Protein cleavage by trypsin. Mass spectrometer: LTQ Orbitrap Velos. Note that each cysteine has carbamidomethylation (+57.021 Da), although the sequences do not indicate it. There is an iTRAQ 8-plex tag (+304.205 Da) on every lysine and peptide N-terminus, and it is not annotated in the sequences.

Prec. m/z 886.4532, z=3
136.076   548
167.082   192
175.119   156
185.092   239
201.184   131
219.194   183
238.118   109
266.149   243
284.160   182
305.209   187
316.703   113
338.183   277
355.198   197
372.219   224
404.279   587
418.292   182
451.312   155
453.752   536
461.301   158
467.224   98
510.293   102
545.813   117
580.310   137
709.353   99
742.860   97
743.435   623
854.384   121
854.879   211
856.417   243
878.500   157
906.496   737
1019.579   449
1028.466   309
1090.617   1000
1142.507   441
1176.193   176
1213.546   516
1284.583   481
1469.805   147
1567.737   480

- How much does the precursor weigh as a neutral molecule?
  It is 2656.338 Da, since (m/z − 1.00728) × 3 gives that value.

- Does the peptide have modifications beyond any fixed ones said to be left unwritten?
  No, none.

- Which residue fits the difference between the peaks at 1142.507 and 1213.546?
  Measured gap 71.039 versus residue mass 71.037: a match to alanine (A).

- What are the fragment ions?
  175.119	y(1)
338.183	y(2)
467.224	y(3)
580.310	y(4)
709.353	y(5)
856.417	y(6)
1028.466	y(8)
1142.507	y(9)
1213.546	y(10)
1284.583	y(11)
1567.737	y(14)
404.279	b(1)
461.301	b(2)
743.435	b(5)
906.496	b(6)
1019.579	b(7)
1090.617	b(8)
878.500	a(6)
167.082	int PS-H2O
185.092	int PS
266.149	int PSV-H2O
284.160	int PSV
355.198	int APSV
136.076	imm Y

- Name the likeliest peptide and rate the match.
  VGPGQYLAPSVAANGDFELEYR, very strong, 99%

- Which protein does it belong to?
  Gfo/Idh/MocA-like oxidoreductase N-terminal domain-containing protein (PHATRDRAFT_49287, B7GA38), residues 527 to 548.

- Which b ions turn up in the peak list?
  b1, b2, b5, b6, b7 and b8.

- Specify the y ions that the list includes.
  y1, y2, y3, y4, y5, y6, y8, y9, y10, y11 and y14.

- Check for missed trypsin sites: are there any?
  The peptide contains none.